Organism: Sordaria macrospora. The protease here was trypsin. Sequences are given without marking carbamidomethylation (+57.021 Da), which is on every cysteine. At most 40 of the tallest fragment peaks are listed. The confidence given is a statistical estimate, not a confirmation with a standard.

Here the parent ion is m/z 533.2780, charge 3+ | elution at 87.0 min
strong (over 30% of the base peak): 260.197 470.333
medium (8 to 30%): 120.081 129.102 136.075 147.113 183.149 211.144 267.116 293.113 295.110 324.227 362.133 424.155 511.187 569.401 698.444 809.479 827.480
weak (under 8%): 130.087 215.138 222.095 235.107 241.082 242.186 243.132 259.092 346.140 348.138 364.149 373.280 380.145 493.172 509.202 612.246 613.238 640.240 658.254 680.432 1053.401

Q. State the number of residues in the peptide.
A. Residue count: 13.

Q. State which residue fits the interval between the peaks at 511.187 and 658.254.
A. A difference of 147.067 is observed; it matches phenylalanine (F), residue mass 147.068.

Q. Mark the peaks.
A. y1+ +K = 147.113 | y2+ +L = 260.197 | y3+ +I = 373.280 | y4+ +P = 470.333 | y5+ +V = 569.401 | y6+ +E = 698.444 | y7+ +E = 827.480 | b2+ +MY = 295.110 | b3+ +E = 424.155 | b4+ +S = 511.187 | b5+ +F = 658.254 | y1-H2O+ = 129.102 | y1-NH3+ = 130.087 | y2-H2O+ = 242.186 | y6-H2O+ = 680.432 | y7-H2O+ = 809.479 | b4-H2O+ = 493.172 | b5-H2O+ = 640.240 | a2+ = 267.116 | int PI-CO = 183.149 | int PI = 211.144 | int LE-CO = 215.138 | int SF = 235.107 | int EE-H2O = 241.082 | int LE = 243.132 | int EE = 259.092 | int YE = 293.113 | int PIL = 324.227 | int ESF-H2O = 346.140 | int YES-H2O = 362.133 | int ESF = 364.149 | int YES = 380.145 | imm. F = 120.081 | imm. Y = 136.075

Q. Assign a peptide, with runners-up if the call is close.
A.
* MYESFLEEVPILK 99%

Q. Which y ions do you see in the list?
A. y1, y2, y3, y4, y5, y6 and y7.

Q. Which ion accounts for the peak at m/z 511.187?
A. At m/z 511.187: b4+, corresponding to the first 4 residues (MYES), charge 1+.

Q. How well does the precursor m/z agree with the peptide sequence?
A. theoretical_mz=533.2776; error=+0.8 ppm.